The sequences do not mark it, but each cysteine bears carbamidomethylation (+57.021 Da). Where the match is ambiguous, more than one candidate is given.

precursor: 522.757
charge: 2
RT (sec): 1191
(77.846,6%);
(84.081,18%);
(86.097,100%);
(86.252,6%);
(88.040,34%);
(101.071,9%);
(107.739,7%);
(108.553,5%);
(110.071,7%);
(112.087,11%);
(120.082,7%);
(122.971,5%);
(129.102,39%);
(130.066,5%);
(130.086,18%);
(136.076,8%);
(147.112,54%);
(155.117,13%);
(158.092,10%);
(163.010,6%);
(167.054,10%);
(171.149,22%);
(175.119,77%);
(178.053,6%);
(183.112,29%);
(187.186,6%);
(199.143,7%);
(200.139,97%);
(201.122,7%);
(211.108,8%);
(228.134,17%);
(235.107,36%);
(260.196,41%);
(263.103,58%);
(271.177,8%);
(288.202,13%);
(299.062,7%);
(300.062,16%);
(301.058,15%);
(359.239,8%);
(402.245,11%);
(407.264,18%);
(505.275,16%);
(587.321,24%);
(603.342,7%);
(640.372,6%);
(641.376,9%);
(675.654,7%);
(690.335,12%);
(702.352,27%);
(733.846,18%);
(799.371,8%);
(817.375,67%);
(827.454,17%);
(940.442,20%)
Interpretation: NLDDNNALR - 99%
Calculated mass: 1043.4996 Da
Matched intensity: 45%
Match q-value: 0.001
Identified fragments: 86.097 = imm L/I, 88.040 = imm D, 112.087 = imm R-17, 158.092 = y1-17, 175.119 = y1, 200.139 = a2, 211.108 = b2-17, 228.134 = b2, 271.177 = y2-17, 288.202 = y2, 359.239 = y3, 587.321 = y5, 702.352 = y6, 799.371 = y7-18, 817.375 = y7

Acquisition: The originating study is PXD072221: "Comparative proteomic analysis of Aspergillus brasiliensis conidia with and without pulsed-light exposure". This sample is of Aspergillus brasiliensis CBS 101740 origin. Sample conditions: strain: CBS 101740; material: conidia; treatment: untreated control; dose: 0 J/cm2. Protease used: trypsin. Instrument = Q Exactive HF.